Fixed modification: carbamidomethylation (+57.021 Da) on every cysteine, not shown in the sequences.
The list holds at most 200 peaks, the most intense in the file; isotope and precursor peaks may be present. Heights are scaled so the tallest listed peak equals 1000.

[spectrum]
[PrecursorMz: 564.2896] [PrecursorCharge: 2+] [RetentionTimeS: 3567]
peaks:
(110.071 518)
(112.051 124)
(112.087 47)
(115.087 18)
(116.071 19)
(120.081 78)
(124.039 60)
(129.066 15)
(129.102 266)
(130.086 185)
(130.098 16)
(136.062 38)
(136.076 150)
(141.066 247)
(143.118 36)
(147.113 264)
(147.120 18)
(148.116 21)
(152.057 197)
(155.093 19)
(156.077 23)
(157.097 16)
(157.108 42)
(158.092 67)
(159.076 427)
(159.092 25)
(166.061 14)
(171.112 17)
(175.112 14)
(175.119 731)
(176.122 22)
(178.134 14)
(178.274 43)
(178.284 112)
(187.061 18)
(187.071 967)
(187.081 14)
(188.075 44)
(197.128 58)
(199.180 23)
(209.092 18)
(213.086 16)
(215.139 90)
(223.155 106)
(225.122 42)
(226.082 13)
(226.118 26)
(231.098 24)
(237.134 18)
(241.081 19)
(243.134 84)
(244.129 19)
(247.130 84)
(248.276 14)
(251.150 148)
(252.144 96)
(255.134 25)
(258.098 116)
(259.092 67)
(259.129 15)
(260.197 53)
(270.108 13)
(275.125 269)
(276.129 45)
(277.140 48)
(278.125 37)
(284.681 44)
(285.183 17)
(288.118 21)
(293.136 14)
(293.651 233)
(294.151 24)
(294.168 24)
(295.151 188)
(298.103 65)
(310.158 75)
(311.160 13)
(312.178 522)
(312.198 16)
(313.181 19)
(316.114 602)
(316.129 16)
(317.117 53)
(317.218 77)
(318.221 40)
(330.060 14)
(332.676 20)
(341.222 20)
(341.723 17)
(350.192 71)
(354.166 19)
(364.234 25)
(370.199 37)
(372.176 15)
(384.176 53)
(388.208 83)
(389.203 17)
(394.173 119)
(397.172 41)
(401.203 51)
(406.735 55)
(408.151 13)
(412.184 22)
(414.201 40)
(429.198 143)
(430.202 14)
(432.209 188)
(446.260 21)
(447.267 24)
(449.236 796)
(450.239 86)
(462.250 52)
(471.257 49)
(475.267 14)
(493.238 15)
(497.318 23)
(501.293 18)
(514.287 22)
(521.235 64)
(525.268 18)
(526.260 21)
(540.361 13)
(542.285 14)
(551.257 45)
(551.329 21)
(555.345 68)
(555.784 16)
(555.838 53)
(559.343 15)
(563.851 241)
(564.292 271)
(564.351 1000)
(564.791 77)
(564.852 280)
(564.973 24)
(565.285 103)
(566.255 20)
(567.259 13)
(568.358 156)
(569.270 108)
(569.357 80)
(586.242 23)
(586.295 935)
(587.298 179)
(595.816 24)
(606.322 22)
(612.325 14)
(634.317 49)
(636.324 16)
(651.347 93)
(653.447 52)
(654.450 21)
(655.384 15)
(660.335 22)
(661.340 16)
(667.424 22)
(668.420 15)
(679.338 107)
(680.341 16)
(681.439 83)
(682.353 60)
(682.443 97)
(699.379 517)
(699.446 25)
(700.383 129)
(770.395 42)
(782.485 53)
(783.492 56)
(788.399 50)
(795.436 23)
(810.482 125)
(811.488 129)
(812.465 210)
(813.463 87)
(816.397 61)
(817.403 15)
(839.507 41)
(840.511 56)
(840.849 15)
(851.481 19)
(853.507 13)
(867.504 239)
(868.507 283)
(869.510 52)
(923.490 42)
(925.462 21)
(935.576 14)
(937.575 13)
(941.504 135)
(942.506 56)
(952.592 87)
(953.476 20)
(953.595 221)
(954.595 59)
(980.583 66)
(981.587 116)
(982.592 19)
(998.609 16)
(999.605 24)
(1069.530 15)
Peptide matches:
#1 GEELLHHHR, 99%
Modified residues: none
Calculated mass: 1126.5632 Da
Mass error: +1.3 ppm
Intensity explained: 57%
Backbone bonds with an ion: 7 of 8
Precursor neutral mass: 1126.565 Da
Labelled peaks: 175.119: y1+; 312.178: y2+; 449.236: y3+; 586.295: y4+; 293.651: y4++; 699.379: y5+; 350.192: y5++; 812.465: y6+; 406.735: y6++; 941.504: y7+; 471.257: y7++; 187.071: b2+; 316.114: b3+; 429.198: b4+; 542.285: b5+; 679.338: b6+; 816.397: b7+; 157.108: y1-H2O+; 158.092: y1-NH3+; 294.168: y2-H2O+; 295.151: y2-NH3+; 432.209: y3-NH3+; 569.270: y4-NH3+; 682.353: y5-NH3+; 795.436: y6-NH3+; 923.490: y7-H2O+; 462.250: y7-H2O++; 298.103: b3-H2O+; 159.076: a2+; 288.118: a3+; 401.203: a4+; 514.287: a5+; 651.347: a6+; 788.399: a7+; 564.292: precursor++; 215.139: internal EL-CO; 223.155: internal LH-CO; 225.122: internal EL-H2O; 231.098: internal EE-CO; 241.081: internal EE-H2O; 243.134: internal EL; 247.130: internal HH-CO; 251.150: internal LH; 259.092: internal EE; 275.125: internal HH; 354.166: internal EEL-H2O; 364.234: internal LLH; 372.176: internal EEL; 388.208: internal LHH; 412.184: internal HHH; 501.293: internal LLHH; 525.268: internal LHHH; 110.071: immonium H; 112.087: immonium R-NH3; 176.122: y1+ isotope; 188.075: b2+ isotope; 276.129: internal HH isotope; 294.151: y4++ isotope; 313.181: y2+ isotope; 317.117: b3+ isotope; 430.202: b4+ isotope; 450.239: y3+ isotope; 564.791: precursor++ isotope; 587.298: y4+ isotope; 680.341: b6+ isotope; 700.383: y5+ isotope; 813.463: y6+ isotope; 817.403: b7+ isotope; 942.506: y7+ isotope

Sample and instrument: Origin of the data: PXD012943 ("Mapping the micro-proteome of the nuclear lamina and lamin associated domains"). The sample was sourced from Mus musculus. Nuclei isolated, lysed in urea, trypsin digested, biotinylated peptides enriched with anti-biotin antibody (BioSITe), C18 desalted; nanoLC-MS/MS on Orbitrap Fusion Lumos, 95 min gradient, HCD. Digest: trypsin. How were the ions fragmented? By HCD.